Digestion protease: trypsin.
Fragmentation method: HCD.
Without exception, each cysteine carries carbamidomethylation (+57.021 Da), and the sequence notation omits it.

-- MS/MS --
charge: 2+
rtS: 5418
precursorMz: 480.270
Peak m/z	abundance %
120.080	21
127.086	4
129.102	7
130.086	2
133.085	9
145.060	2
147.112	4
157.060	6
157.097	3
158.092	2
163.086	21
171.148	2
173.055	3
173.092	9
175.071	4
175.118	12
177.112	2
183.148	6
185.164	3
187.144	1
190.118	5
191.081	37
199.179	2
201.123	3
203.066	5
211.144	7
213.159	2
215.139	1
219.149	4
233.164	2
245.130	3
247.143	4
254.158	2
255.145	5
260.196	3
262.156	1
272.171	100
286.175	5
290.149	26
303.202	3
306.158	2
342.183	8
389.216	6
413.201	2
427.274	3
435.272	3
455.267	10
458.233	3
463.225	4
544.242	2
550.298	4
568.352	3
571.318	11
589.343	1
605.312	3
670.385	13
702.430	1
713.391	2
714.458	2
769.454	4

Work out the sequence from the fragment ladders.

For the precursor at m/z 480.270 in charge state 2+, the neutral mass is 958.525 Da.

The y ions, taken from the C-terminus, build up from water plus a proton (19.018):
y1 175.118: +156.100 = R
y2 272.171: +97.053 = P
y 458.233: +186.062 = possibly W, or A + D, or E + G
y 571.318: +113.085 = L/I
y 670.385: +99.067 = V
y 769.454: +99.069 = V
From the final y ion to the full peptide (MH+): 190.08 = F with the terminal +43.01

Reading from the N-terminal end, the b series starts at a proton (1.007):
b1 191.081: +190.074 = F with the terminal +43.01
b2 290.149: +99.068 = V
b3 389.216: +99.067 = V

Result: [+43.0058]-FVVL{186.062}PR, incomplete where a mass is shown. Leu and Ile weigh the same, so both are written L.

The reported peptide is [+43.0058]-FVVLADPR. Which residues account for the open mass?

The gap of 186.062 is AD, calculated 186.064.
Calculated mass 958.524 Da; observed 958.525 Da.

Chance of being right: 90%
Marked peaks: 272.171 (y2), 191.081 (b1), 290.149 (b2), 163.086 (a1), 120.080 (immonium F), 670.385 (y6), 175.118 (y1), 571.318 (y5), 389.216 (b3), 255.145 (y2-NH3), 769.454 (y7), 458.233 (y4), 185.164 (int(VL-CO)), 213.159 (int(VL)), 254.158 (y2-H2O), 158.092 (y1-NH3), 262.156 (a2)